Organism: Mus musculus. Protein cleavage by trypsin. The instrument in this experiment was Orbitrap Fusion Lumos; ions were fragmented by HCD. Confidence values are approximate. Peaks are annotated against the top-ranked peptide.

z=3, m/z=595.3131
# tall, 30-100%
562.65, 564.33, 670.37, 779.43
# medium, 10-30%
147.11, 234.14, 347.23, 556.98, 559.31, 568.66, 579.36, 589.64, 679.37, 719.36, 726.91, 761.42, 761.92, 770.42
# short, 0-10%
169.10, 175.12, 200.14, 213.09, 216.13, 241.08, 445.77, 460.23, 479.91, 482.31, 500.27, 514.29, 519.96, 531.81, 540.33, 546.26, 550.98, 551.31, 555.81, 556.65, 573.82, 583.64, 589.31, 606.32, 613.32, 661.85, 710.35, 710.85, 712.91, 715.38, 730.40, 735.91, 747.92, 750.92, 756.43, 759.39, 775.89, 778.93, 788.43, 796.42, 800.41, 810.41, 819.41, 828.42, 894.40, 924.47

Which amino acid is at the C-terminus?
K, lysine.

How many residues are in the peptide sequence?
A total of 16 residues.

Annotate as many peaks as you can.
147.11 y1, 234.14 y2, 347.23 y3, 559.31 y5, 894.40 y8, 828.42 y15^2, 540.33 b5, 445.77 b8^2, 719.36 b13^2, 775.89 b14^2, 819.41 b15^2, 216.13 y2-18, 796.42 y8-98, 573.82 y11-98^2, 750.92 y14-98^2, 779.43 y15-98^2, 169.10 b2-17, 564.33 b11-98^2, 670.37 b13-98^2, 710.35 b13-18^2, 710.85 b13-17^2, 726.91 b14-98^2, 770.42 b15-98^2, 810.41 b15-18^2, 562.65 p-98^3, 589.31 p-18^3, 589.64 p-17^3, 213.09 int(PD)

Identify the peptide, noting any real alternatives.
1) KGPTRPPRPGT[+79.9663]PDLSK, probability 99%

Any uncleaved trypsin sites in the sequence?
1 in total, after K1.

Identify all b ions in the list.
b5, b8, b13, b14 and b15.

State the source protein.
WD repeat-containing protein 7 (Wdr7, Q920I9), residues 916 to 931.

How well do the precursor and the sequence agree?
theoretical_mz=595.3120; error=+1.8 ppm.